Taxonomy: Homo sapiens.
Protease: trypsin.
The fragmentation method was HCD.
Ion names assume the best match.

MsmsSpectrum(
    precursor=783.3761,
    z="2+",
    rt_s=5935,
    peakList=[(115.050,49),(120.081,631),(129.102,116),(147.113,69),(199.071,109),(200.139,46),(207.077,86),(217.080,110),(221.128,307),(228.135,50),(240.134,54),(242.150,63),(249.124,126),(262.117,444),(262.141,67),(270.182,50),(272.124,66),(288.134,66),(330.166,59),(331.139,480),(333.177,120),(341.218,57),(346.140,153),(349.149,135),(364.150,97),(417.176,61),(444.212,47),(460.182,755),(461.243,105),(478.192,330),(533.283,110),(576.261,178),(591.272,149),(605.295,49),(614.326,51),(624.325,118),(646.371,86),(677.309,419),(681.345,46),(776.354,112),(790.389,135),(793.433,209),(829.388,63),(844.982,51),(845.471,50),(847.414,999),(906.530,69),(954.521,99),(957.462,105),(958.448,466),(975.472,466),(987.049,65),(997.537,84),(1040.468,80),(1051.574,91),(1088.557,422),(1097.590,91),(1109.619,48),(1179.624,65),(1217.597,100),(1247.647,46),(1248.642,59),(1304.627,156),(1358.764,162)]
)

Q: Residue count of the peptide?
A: 14 amino acid residues.

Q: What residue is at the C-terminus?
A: K (lysine).

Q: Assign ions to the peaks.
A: y1 at 147.113, y2 at 262.141, y3 at 333.177, y5 at 576.261, y6 at 677.309, y7 at 790.389, y8 at 847.414, y9 at 975.472, y10 at 1088.557, y11 at 1217.597, b1 at 115.050, b2 at 262.117, b3 at 349.149, b4 at 478.192, b5 at 591.272, b7 at 776.354, y1-H2O at 129.102, y4-NH3 at 444.212, y9-H2O at 957.462, y9-NH3 at 958.448, b3-H2O at 331.139, b4-H2O at 460.182, int SE-H2O at 199.071, int SE at 217.080, int IQ at 242.150, int SEI at 330.166, int FSE-H2O at 346.140, int FSE at 364.150, immonium F at 120.081

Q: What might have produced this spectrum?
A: [Carbamyl]-AFSEIQGLTDQADK (confidence 0.99)

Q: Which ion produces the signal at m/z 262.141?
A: Peak m/z 262.141 -> y2: the last 2 residues (DK), charge 1+.

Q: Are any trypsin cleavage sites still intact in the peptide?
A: Zero.

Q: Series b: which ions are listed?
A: b1, b2, b3, b4, b5 and b7.